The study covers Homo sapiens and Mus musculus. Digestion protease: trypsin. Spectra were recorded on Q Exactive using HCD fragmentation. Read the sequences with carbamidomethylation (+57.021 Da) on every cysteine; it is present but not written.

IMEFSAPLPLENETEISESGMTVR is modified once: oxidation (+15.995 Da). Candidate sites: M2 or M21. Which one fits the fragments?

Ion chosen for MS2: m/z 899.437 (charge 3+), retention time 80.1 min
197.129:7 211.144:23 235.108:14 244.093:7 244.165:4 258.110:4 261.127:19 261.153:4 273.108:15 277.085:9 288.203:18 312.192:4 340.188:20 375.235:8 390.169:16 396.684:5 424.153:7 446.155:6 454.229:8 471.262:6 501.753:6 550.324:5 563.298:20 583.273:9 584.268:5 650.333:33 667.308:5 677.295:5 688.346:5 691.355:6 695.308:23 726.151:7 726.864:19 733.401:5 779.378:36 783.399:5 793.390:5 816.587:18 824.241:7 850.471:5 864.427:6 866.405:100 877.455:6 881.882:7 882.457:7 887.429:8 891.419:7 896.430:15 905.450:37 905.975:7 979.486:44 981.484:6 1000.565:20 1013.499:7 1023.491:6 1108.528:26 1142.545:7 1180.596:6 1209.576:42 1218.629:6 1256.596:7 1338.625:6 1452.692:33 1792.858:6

M2 is the modified position, so the peptide reads IM[Oxidation]EFSAPLPLENETEISESGMTVR. With the modification on M2 there is a fit to y8 at 866.405, y9 at 979.486 and y11 at 1209.576; with it on M21 there is not.

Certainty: firm, 99%
Fragment assignments:
197.129 → b2-64
211.144 → int. PL
235.108 → int. FS
244.093 → int. EN
261.127 → b2
277.085 → int. M[Oxidation]E
340.188 → int. PLE
375.235 → y3
390.169 → b3
424.153 → int. M[Oxidation]EF
454.229 → int. PLEN
550.324 → int. PLPLE
563.298 → y5
583.273 → int. PLENE
650.333 → y6
667.308 → a6
677.295 → b6-18
695.308 → b6
779.378 → y7
866.405 → y8
877.455 → a8
887.429 → b8-18
896.430 → y16^2+
905.450 → b8
979.486 → y9
1108.528 → y10
1209.576 → y11
1338.625 → y12
1452.692 → y13